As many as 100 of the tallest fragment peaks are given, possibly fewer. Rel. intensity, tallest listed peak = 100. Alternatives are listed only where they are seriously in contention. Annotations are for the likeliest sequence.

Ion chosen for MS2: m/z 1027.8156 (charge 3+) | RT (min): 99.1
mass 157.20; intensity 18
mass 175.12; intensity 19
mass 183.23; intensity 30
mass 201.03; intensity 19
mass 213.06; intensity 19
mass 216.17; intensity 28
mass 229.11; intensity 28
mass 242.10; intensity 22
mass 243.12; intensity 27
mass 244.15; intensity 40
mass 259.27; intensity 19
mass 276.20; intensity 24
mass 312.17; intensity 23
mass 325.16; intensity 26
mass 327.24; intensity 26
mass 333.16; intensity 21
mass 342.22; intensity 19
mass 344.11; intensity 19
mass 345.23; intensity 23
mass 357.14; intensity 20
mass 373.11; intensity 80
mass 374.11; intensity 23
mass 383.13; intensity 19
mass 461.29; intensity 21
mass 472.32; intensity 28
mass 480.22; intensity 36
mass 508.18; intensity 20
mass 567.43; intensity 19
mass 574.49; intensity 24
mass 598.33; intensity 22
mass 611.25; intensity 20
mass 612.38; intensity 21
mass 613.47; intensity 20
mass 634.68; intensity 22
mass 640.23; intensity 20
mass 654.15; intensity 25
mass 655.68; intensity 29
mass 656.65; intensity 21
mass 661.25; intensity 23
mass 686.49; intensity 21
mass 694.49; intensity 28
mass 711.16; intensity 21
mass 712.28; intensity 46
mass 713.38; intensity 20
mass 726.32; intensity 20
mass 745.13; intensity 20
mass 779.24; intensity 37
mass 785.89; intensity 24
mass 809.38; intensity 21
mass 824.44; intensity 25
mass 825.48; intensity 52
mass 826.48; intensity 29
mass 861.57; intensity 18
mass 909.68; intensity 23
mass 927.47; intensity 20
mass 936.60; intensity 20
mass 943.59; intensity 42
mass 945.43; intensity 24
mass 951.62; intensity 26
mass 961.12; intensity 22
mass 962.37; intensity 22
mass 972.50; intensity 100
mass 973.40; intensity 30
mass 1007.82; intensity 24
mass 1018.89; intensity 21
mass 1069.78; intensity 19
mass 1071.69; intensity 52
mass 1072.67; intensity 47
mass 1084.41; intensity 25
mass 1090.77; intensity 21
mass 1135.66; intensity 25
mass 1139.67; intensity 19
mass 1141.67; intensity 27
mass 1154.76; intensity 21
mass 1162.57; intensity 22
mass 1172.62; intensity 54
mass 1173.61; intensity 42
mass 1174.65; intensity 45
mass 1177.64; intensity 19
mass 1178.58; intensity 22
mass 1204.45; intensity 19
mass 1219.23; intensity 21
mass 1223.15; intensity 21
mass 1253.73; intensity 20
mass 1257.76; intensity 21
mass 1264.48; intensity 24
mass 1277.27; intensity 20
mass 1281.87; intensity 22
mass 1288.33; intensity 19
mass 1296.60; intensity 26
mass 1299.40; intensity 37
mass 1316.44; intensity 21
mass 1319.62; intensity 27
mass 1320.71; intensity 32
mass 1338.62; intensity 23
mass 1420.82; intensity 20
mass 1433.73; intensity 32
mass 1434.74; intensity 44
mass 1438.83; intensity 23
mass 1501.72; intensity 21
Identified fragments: 276.20 (y2); 333.16 (y3); 480.22 (y4); 611.25 (y5); 712.28 (y6); 825.48 (y7); 972.50 (y8); 1071.69 (y9); 1172.62 (y10); 1319.62 (y11); 1433.73 (y12); 244.15 (b2); 373.11 (b3); 612.38 (b10++); 216.17 (a2); 345.23 (a3); 374.11 (b3 M+1); 713.38 (y6 M+1); 826.48 (y7 M+1); 973.40 (y8 M+1); 1173.61 (y10 M+1)
Ranking:
  NEELDAM[+15.9949]M[+15.9949]KEASGPINFTVFLTMFGEK 99%
Modified residues: oxidation on M7 and oxidation on M8
Calculated mass: 3080.4181 Da
Share of listed intensity explained: 30%
Backbone bonds with an ion: 14 of 26
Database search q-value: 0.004
Source protein: Myosin regulatory light chain 11 (MYL11, Q96A32)
Organism: Homo sapiens
Order not fixed by the main ion series: N1-E2, L4-E10, A11-I15, E26-K27

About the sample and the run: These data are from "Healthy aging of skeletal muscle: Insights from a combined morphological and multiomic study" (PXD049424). organism=Homo sapiens. Conditions of this sample: material: skeletal muscle biopsy; clinical group: healthy (no neuromuscular disorder); extract: whole tissue protein lysate, tryptic digest. The digesting enzyme was trypsin. Instrument = Orbitrap Fusion Lumos; fragmentation = HCD. Low-resolution MS/MS; allow 0.5 m/z on fragment masses.